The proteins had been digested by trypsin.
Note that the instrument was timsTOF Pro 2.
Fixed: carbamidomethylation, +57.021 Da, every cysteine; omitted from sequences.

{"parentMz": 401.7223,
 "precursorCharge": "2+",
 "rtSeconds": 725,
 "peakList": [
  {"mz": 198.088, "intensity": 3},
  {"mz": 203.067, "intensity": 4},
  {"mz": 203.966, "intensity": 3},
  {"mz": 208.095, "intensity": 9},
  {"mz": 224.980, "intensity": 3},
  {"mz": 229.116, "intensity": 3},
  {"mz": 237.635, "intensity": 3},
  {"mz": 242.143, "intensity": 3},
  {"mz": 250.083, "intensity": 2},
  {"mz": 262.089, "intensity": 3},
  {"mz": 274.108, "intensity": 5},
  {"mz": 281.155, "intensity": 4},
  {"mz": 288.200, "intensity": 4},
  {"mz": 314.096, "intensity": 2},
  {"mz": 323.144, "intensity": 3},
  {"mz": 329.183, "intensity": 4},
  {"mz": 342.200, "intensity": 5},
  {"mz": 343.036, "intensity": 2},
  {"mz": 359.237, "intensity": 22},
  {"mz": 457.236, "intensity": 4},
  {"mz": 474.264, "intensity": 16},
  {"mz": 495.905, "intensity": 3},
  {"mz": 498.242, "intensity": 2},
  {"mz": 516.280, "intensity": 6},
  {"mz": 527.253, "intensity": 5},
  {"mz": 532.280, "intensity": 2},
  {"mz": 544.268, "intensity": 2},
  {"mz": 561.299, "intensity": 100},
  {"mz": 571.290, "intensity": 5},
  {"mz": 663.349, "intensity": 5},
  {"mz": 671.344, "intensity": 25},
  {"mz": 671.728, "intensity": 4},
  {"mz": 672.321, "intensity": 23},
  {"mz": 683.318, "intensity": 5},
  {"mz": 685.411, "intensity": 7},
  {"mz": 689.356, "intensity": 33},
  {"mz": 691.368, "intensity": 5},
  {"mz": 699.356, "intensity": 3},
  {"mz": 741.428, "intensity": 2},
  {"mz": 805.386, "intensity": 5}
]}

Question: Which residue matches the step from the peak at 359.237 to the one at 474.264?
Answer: The spacing of 115.027 matches aspartate (D), whose residue mass is 115.027.

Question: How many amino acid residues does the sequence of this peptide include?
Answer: A total of 7 residues.

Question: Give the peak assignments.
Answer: 288.200 -> y2+, 359.237 -> y3+, 474.264 -> y4+, 237.635 -> y4++, 561.299 -> y5+, 281.155 -> y5++, 689.356 -> y6+, 329.183 -> b3+, 457.236 -> y4-NH3+, 544.268 -> y5-NH3+, 671.344 -> y6-H2O+, 672.321 -> y6-NH3+, 203.067 -> internal-SD

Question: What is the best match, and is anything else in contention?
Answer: LQSDALR (confidence 99%)

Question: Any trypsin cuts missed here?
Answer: The peptide contains none.